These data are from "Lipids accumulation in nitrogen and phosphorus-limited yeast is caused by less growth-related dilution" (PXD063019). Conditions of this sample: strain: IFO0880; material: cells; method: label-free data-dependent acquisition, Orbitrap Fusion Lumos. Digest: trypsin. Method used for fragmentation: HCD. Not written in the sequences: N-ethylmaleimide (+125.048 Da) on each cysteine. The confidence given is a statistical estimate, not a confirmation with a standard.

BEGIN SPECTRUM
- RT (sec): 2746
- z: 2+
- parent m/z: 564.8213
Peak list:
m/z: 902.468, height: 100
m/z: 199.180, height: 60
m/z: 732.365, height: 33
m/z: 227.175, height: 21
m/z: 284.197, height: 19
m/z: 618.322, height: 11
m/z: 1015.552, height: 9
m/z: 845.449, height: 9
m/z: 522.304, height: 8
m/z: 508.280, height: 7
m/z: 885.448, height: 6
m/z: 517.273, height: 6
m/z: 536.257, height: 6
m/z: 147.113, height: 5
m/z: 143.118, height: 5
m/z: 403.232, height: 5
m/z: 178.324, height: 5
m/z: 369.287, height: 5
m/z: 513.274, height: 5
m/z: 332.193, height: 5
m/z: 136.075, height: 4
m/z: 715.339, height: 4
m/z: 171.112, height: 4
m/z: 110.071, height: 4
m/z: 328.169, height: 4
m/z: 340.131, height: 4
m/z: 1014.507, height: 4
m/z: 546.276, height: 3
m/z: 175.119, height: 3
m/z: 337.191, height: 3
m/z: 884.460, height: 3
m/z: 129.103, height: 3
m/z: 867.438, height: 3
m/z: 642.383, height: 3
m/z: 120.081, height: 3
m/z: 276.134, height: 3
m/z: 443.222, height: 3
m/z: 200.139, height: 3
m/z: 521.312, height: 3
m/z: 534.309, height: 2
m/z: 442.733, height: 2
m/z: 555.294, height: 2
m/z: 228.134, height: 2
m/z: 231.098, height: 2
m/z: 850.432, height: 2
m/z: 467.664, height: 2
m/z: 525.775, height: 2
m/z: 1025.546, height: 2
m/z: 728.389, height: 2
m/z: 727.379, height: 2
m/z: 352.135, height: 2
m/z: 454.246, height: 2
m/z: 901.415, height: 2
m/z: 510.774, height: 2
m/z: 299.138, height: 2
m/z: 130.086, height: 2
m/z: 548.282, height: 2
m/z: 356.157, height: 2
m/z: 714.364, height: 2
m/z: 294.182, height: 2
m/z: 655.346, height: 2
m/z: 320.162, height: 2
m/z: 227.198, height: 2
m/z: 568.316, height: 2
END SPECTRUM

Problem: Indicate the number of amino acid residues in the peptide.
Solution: Length: 11 residues.

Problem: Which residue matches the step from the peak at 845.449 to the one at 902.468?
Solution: They sit 57.019 apart, and that matches glycine (G) (residue mass 57.021).

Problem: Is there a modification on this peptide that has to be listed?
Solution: None to report.

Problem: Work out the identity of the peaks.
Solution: 129.103 = y1-H2O, 130.086 = y1-NH3, 143.118 = int(LG-CO), 147.113 = y1, 171.112 = int(LG), 199.180 = a2, 200.139 = int(LN-CO), 227.175 = b2, 228.134 = int(LN), 284.197 = b3, 332.193 = y3, 403.232 = y4, 442.733 = y9-H2O²⁺, 443.222 = y9-NH3²⁺, 508.280 = y10²⁺, 517.273 = y5, 618.322 = y6, 715.339 = y7-NH3, 732.365 = y7, 845.449 = y8, 884.460 = y9-H2O, 885.448 = y9-NH3, 902.468 = y9, 1015.552 = y10

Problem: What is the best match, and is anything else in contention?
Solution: LLGLNTNAGQK
Confidence: 99%

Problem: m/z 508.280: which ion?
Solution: m/z 508.280 = y10²⁺; the last 10 residues (LGLNTNAGQK), charge 2+.